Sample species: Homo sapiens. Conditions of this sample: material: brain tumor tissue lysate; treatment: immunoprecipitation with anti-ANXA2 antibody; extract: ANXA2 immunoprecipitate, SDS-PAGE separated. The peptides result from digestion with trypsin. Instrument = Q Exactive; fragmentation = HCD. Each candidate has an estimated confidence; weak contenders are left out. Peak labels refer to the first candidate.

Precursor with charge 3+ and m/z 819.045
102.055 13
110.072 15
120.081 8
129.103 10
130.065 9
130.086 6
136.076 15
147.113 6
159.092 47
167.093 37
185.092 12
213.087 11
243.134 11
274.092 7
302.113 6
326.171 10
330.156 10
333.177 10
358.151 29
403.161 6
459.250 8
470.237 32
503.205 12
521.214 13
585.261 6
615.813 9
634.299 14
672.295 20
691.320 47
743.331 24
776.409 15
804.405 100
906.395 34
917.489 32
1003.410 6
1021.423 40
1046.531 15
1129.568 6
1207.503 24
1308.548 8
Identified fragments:
| m/z | ion |
|---|---|
| 147.113 | y1 +K |
| 333.177 | y3 +GE |
| 167.093 | y3^2+ |
| 470.237 | y4 +H |
| 585.261 | y5 +D |
| 672.295 | y6 +S |
| 743.331 | y7 +A |
| 906.395 | y8 +Y |
| 1021.423 | y9 +D |
| 1207.503 | y10 +W |
| 1308.548 | y11 +T |
| 358.151 | b2 +H(+57.02)Y |
| 521.214 | b3 +Y |
| 634.299 | b4 +I |
| 691.320 | b5 +G |
| 804.405 | b6 +I |
| 917.489 | b7 +I |
| 459.250 | b7^2+ |
| 1046.531 | b8 +E |
| 129.103 | y1-18 |
| 130.086 | y1-17 |
| 1003.410 | y9-18 |
| 503.205 | b3-18 |
| 1129.568 | b9-18 |
| 615.813 | b10-18^2+ |
| 330.156 | a2 |
| 776.409 | a6 |
| 243.134 | internal-IE |
| 302.113 | internal-WD |
| 403.161 | internal-TWD |
| 102.055 | immonium E |
| 110.072 | immonium H |
| 136.076 | immonium Y |
| 159.092 | immonium W |
Best hit: H(+57.02)YYIGIIETTWDYASDHGEK
Estimated confidence: 40%
Alternatives: (+57.02)-HYYIGIIETTWDYASDHGEK (prob. 30%)
Precursor neutral mass: 2454.113 Da